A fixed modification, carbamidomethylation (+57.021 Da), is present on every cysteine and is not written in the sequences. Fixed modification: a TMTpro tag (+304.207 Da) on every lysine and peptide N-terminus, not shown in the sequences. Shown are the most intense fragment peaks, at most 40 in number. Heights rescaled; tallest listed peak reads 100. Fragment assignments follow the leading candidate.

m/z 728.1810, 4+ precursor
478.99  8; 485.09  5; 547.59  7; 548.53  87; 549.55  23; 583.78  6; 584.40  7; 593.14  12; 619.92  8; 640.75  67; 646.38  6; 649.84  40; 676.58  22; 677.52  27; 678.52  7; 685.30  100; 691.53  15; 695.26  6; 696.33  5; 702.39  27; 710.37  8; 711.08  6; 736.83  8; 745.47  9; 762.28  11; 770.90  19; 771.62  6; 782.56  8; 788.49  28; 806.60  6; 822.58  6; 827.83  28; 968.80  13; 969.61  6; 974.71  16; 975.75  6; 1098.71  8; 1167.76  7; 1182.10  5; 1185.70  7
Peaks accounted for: 548.53 -> y(2) +PK, 806.60 -> y(4) +EE, 676.58 -> y(6)++ +IK, 968.80 -> y(12)++, 646.38 -> y(12)+++, 745.47 -> y(15)+++ +PSL, 974.71 -> b(7), 736.83 -> b(12)++, 1182.10 -> b(17)++, 788.49 -> y(4)-H2O, 677.52 -> y(3) or b(4), 770.90 -> y(8)++ or b(13)-H2O++, 549.55 -> y(2) isotope, 975.75 -> b(7) isotope
Sequence: ESGVPSLPVSLTSIKEEPK, fairly high
Formula: C112[13C]21H224N24[15N]6O40
Calculated mass: 2908.6943 Da
Error: +0.2 ppm
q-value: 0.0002
Protein match: Zinc finger protein 608 (ZNF608, Q9ULD9)
Taxon: Homo sapiens
Stretches of unproven order: E1-V4, P5-L7, P8-T12, I14-K15, P18-K19

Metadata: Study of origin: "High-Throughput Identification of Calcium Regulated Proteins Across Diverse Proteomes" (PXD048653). The sample was taken from Homo sapiens. Proteome integral solubility alteration (PISA) thermal stability assays were used to find proteins whose thermostability changes with calcium, across human cell lysate, yeast lysate and mouse mitochondria. In these runs, HEK293T lysates treated with EGTA, calcium, magnesium or calcium plus magnesium were heated over a 42-62 °C gradient, and the soluble fractions were TMTpro-multiplexed and fractionated. Sample conditions: strain: HEK293T; material: cell lysate, soluble fraction after heating; treatment: thermal gradient 42-62 °C (PISA). The protein sample was treated with trypsin for digestion. The peptide ions were fragmented by CID; the mass spectrometer was Orbitrap Eclipse. Expect fragment mass errors of up to 0.5 m/z.